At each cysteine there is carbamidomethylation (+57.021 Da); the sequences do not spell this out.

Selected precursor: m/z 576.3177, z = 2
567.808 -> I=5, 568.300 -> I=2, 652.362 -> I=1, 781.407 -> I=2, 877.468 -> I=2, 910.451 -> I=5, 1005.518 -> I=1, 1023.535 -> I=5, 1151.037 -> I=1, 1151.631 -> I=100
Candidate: KLEEYK(hib)QK (confidence 90%)
Formula: C52H86N12O17
Share of listed intensity explained: 98%
Bond coverage: 6 of 7
Source protein: Regulation of nuclear pre-mRNA domain-containing protein 1B (Rprd1b, Q9CSU0)
Protein positions: 275-282
Taxon: Mus musculus
Measured neutral mass: 1150.621 Da
Order taken from the database: Y5-K6
What each peak is: prec (1151.631); prec-NH3++ (567.808); y6 (910.451); y7 (1023.535); y5 (781.407); b6 (877.468); y4 (652.362); b7 (1005.518)

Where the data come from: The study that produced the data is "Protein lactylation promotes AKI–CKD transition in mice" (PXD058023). The sample comes from Mus musculus. Conditions of this sample: material: kidney. The digesting enzyme was trypsin. Tandem mass spectra were obtained on timsTOF Pro. The peak lists were processed by MaxQuant, which moves fragments of known charge to their 1+ m/z.